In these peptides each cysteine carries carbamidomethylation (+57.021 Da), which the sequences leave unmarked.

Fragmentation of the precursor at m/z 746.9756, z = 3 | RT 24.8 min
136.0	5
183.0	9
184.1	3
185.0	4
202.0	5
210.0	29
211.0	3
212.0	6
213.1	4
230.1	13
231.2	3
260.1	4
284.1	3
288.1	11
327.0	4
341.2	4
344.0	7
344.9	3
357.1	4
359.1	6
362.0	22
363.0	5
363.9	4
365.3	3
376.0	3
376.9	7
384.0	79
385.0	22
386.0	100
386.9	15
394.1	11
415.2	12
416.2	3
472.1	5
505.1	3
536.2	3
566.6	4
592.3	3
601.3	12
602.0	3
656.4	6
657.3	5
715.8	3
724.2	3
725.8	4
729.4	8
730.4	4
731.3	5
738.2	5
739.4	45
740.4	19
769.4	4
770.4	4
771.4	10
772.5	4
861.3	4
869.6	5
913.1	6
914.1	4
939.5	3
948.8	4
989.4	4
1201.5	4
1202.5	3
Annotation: 284.1 is y2+, 861.3 is y8+, 989.4 is y9+, 1201.5 is y11+, 601.3 is y11++, 230.1 is b2+, 344.0 is b3+, 212.0 is b2-H2O+, 202.0 is a2+, 415.2 is y3+ or b4+, 136.0 is immonium Y, 1202.5 is y11+ M+1
Peptide candidates:
- NDNASGGYMQPDQSSNASMHK (confidence 90%)
Theoretical neutral mass: 2237.9066 Da
Error: -0.7 ppm
Explained intensity: 13%
Backbone bonds with an ion: 6 of 20
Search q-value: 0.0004
Organism: Saccharomyces cerevisiae
Precursor neutral mass: 2237.905 Da

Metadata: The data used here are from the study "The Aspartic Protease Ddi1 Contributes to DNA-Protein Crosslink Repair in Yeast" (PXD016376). organism=Saccharomyces cerevisiae. Sample conditions: material: chromatin fraction. The enzyme used for digestion was trypsin. MS instrument: Orbitrap Fusion | fragmentation: HCD. Fragment m/z values are accurate only to about 0.5.